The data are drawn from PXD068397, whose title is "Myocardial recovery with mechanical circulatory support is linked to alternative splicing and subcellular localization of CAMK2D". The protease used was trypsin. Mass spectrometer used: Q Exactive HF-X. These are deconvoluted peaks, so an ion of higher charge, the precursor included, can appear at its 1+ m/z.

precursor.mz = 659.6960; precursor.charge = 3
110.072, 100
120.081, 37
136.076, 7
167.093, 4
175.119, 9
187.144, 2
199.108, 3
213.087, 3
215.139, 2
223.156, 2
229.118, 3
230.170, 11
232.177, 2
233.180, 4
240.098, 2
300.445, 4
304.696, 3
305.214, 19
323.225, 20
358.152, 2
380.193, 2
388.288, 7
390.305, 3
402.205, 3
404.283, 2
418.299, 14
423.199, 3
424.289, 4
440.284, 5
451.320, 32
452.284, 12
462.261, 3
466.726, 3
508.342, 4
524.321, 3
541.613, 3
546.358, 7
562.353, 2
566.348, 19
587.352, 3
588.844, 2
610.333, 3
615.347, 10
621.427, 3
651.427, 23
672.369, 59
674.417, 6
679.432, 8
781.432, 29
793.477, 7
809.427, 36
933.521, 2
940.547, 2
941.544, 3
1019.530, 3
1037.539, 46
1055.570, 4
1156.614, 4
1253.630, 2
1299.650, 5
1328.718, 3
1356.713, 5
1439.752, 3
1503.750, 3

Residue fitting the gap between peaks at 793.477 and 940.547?
The residue matching the gap of 147.070 is phenylalanine (F), residue mass 147.068.

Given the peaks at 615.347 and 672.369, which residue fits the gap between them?
It works out to 57.022, which fits glycine (G) (residue mass 57.021).

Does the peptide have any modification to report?
Modified: yes (a TMTpro tag on the N-terminus and a TMTpro tag on K11).

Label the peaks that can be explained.
y1 at 451.320, y2 at 566.348, y3 at 679.432, y4 at 793.477, y5 at 940.547, y6 at 1055.570, b1 at 452.284, b2 at 615.347, b3 at 672.369, b4 at 809.427, b6 at 1037.539, y5-NH3^2 at 462.261, b6-H2O at 1019.530, a1 at 424.289, a2 at 587.352, a4 at 781.432, internal LD at 229.118, internal YGH at 358.152, internal GHLD at 423.199, imm(H) at 110.072, imm(F) at 120.081, imm(Y) at 136.076, intact tag at 305.214, y5 13C at 941.544

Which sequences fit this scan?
{"(+304.21)-FYGHLDFNLDK(+304.21)": "very strong"}

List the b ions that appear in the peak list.
b1, b2, b3, b4 and b6.

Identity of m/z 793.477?
m/z 793.477 is due to y4, that is, the last 4 residues (NLDK), charge 1+.

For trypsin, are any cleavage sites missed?
The peptide contains none.

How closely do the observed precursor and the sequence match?
Error +0.4 ppm vs. calculated m/z 659.6957.